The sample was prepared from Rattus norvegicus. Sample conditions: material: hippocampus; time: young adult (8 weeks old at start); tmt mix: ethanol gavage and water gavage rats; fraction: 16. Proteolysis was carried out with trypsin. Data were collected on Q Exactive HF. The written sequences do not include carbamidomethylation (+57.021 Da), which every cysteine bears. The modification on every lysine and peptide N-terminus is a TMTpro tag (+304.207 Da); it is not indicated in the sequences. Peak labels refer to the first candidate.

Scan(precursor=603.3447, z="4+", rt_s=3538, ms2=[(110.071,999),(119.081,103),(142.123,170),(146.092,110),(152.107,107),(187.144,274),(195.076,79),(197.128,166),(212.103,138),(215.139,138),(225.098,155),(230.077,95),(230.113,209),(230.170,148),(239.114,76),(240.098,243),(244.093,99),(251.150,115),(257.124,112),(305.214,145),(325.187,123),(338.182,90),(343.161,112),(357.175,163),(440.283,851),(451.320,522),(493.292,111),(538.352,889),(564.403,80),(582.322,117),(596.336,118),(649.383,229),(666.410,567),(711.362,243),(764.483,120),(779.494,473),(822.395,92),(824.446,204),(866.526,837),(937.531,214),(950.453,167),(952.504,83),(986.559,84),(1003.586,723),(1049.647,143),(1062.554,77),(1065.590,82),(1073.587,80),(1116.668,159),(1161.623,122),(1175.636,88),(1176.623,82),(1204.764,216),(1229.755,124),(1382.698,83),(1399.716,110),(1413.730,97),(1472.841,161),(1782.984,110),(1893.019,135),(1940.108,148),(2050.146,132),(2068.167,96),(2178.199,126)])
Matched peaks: 110.071: imm. H | 538.352: y2 | 866.526: y5 | 1003.586: y6 | 666.410: y3 | 451.320: y1 | 779.494: y4 | 649.383: y3-NH3 | 230.113: TQ internal | 357.175: NEL internal | 1472.841: y10 | 1116.668: y7 | 225.098: HS internal | 305.214: intact tag | 212.103: TQ-H2O internal | 1229.755: y8 | 251.150: LH internal | 257.124: QQ internal | 493.292: y6-H2O 2+ | 244.093: NE internal | 338.182: LHS internal | 986.559: y6-NH3
Proposed peptide: LTQQYNELLHSLQSK, 0.99
Intensity explained: 54% | Bond coverage: 9 of 14 | Observed mass: 2409.350 Da | Residues whose order the peaks leave open: L1-Y5, N6-E7